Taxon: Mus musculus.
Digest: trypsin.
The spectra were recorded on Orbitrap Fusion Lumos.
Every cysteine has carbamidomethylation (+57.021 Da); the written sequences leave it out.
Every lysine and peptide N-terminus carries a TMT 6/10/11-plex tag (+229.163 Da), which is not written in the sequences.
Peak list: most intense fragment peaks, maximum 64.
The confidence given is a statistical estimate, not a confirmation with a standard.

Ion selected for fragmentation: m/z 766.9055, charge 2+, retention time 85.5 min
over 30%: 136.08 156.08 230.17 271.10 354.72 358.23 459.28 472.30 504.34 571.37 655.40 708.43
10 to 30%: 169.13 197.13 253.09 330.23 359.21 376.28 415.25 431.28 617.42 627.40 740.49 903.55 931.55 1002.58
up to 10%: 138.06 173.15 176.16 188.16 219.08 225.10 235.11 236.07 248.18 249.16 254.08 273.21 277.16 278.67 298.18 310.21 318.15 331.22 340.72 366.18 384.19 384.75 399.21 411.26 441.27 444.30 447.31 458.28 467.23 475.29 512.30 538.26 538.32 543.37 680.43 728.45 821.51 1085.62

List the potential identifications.
QTPVLYAM(+15.99)LDH
Certainty: 0.99

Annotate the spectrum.
| m/z | ion |
|---|---|
| 136.08 | imm Y |
| 156.08 | y1+ |
| 169.13 | internal PV-CO |
| 197.13 | internal PV |
| 219.08 | internal AM(+15.99) |
| 230.17 | cleaved tag |
| 235.11 | internal YA |
| 249.16 | internal LY-CO |
| 253.09 | y2-H2O+ |
| 271.10 | y2+ |
| 277.16 | internal LY |
| 298.18 | internal TPV |
| 310.21 | internal PVL |
| 330.23 | a1+ |
| 358.23 | b1+ |
| 366.18 | y3-H2O+ |
| 384.19 | y3+ |
| 411.26 | internal TPVL |
| 431.28 | a2+ |
| 441.27 | b2-H2O+ |
| 459.28 | b2+ |
| 467.23 | y4-CH4SO+ |
| 538.26 | y5-CH4SO+ |
| 538.32 | b3-H2O+ |
| 627.40 | a4+ |
| 655.40 | b4+ |
| 903.55 | a6+ |
| 931.55 | b6+ |
| 1002.58 | b7+ |
| 1085.62 | b8-CH4SO+ |

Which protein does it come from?
Myelin protein P0 (Mpz, P27573), residues 215 to 225.